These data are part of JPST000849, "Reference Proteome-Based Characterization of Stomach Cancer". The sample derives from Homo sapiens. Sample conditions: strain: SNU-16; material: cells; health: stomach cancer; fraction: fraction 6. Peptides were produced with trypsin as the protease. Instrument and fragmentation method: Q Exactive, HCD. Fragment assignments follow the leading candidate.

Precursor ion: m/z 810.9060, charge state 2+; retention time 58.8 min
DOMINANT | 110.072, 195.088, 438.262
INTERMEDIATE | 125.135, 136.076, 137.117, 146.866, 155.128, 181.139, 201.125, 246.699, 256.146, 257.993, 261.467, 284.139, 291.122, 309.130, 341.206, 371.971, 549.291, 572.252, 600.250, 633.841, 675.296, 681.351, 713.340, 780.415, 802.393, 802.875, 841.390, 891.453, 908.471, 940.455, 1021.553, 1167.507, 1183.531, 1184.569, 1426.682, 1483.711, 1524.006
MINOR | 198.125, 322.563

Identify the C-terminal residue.
The residue is lysine (K).

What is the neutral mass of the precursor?
M = (m/z − 1.00728) × 2 = 1619.797 Da.

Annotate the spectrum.
110.072 immonium H; 136.076 immonium Y; 137.117 y1-H2O+; 155.128 y1+; 195.088 b2+; 256.146 int. PW-CO; 284.139 int. PW; 291.122 b3-H2O+; 309.130 b3+; 341.206 y2+; 438.262 y3+; 549.291 y4-H2O+; 600.250 b5+; 681.351 y5+; 713.340 b6+; 780.415 y6+; 802.393 p-NH3++; 841.390 b7+; 891.453 y7-NH3+; 908.471 y7+; 940.455 b8+; 1021.553 y8+; 1183.531 b10+

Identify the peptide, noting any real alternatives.
- HGNQYIQVNEPWK[Label:13C(6)15N(2)], probability 99%

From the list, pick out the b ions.
b2, b3, b5, b6, b7, b8 and b10.